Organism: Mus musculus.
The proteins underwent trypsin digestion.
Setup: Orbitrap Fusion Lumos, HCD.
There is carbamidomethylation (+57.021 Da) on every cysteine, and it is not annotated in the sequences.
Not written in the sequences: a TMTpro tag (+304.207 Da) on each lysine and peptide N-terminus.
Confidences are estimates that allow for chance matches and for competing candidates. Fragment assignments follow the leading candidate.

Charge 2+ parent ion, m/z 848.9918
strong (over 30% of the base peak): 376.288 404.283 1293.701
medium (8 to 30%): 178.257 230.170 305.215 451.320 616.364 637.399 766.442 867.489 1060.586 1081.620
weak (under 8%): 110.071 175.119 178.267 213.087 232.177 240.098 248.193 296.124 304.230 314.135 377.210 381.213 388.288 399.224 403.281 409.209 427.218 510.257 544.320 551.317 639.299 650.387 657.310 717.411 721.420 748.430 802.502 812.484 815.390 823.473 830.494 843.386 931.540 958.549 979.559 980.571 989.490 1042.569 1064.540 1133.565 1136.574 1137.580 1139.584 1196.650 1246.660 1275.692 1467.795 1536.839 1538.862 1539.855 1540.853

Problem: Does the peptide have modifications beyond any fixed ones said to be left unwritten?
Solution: No, none to report.

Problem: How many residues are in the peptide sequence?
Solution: 9 residues in total.

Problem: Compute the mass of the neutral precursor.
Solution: By the relation M = (m/z − 1.00728) × 2, M is 1695.969 Da.

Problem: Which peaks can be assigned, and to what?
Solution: int(PD) (213.087); int(PDT-H2O) (296.124); tag ion (305.215); int(PDT) (314.135); a1 (376.288); b1 (404.283); int(PDTI) (427.218); y1 (451.320); b3 (616.364); y2 (637.399); int(PDTITE) (657.310); b4 (717.411); y3-H2O (748.430); y3 (766.442); a5 (802.502); b5-H2O (812.484); b5 (830.494); y4 (867.489); b6 (931.540); y5 (980.571); b7-H2O (1042.569); b7 (1060.586); y6 (1081.620); y7 (1196.650); b8 (1246.660); y8-H2O (1275.692); y8 (1293.701)

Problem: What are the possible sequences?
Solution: VPDTITEWK
Match confidence: firm
Next best: none

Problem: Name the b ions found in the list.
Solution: b1, b3, b4, b5, b6, b7 and b8.

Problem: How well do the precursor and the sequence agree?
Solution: Error -0.1 ppm vs. calculated m/z 848.9919.

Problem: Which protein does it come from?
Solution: Pregnancy zone protein (Pzp, Q61838), residues 770 to 778; number of other genes with the same peptide: 6.